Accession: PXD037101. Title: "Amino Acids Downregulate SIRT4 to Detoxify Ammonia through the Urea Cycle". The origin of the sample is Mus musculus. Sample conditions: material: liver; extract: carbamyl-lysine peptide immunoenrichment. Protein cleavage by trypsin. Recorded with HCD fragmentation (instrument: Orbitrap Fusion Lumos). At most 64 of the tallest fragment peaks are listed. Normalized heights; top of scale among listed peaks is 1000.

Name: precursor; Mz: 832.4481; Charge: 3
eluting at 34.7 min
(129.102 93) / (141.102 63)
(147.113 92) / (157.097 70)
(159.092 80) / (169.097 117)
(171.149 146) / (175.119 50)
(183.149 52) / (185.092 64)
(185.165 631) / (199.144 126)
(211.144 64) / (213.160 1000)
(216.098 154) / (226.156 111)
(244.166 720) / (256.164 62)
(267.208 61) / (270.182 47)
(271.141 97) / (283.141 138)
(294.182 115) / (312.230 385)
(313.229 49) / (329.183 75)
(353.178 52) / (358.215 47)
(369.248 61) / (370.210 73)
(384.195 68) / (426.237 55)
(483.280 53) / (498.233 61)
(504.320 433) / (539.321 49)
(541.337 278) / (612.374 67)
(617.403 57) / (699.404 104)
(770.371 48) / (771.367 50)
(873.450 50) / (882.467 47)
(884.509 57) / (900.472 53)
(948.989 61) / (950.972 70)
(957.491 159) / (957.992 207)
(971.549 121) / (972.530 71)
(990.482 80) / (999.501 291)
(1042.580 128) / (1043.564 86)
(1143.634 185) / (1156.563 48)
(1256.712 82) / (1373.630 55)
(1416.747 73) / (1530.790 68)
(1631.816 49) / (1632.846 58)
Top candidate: VIVVGNPANTNC[+57.0215]LTASK[+57.0215]SAPSIPK
Est. probability: 0.90
Chemical formula: C107H183N31O35S | Explained intensity: 73% | Cleavages seen: 17 of 23 | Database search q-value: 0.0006 | Taxon: Mus musculus | Stretches of unproven order: V1-I2, V4-N6, P7-A8, P20-I22
Ion assignments:
(129.102 93) [y(1)-H2O] / (141.102 63) [int PA-CO]
(147.113 92) [y(1)] / (157.097 70) [int VG]
(159.092 80) [?] / (169.097 117) [int PA]
(171.149 146) [int VV-CO] / (175.119 50) [?]
(183.149 52) [int IP-CO] / (185.092 64) [int PS]
(185.165 631) [a(2)] / (199.144 126) [int VV]
(211.144 64) [int IP] / (213.160 1000) [b(2)]
(216.098 154) [int NT] / (226.156 111) [y(2)-H2O]
(244.166 720) [y(2)] / (256.164 62) [int VVG]
(267.208 61) [?] / (270.182 47) [?]
(271.141 97) [int VGN] / (283.141 138) [int NPA]
(294.182 115) [?] / (312.230 385) [b(3)]
(313.229 49) [?] / (329.183 75) [?]
(353.178 52) [?] / (358.215 47) [?]
(369.248 61) [int IVVG] / (370.210 73) [int VVGN]
(384.195 68) [?] / (426.237 55) [?]
(483.280 53) [?] / (498.233 61) [int PANTN]
(504.320 433) [?] / (539.321 49) [?]
(541.337 278) [y(5)] / (612.374 67) [y(6)]
(617.403 57) [?] / (699.404 104) [y(7)]
(770.371 48) [?] / (771.367 50) [?]
(873.450 50) [y(16)++] / (882.467 47) [?]
(884.509 57) [y(8)] / (900.472 53) [?]
(948.989 61) [y(18)-NH3++] / (950.972 70) [?]
(957.491 159) [y(18)++] / (957.992 207) [y(18)++ isotope]
(971.549 121) [y(9)] / (972.530 71) [?]
(990.482 80) [?] / (999.501 291) [?]
(1042.580 128) [y(10)] / (1043.564 86) [?]
(1143.634 185) [y(11)] / (1156.563 48) [?]
(1256.712 82) [y(12)] / (1373.630 55) [?]
(1416.747 73) [y(13)] / (1530.790 68) [y(14)]
(1631.816 49) [y(15)] / (1632.846 58) [?]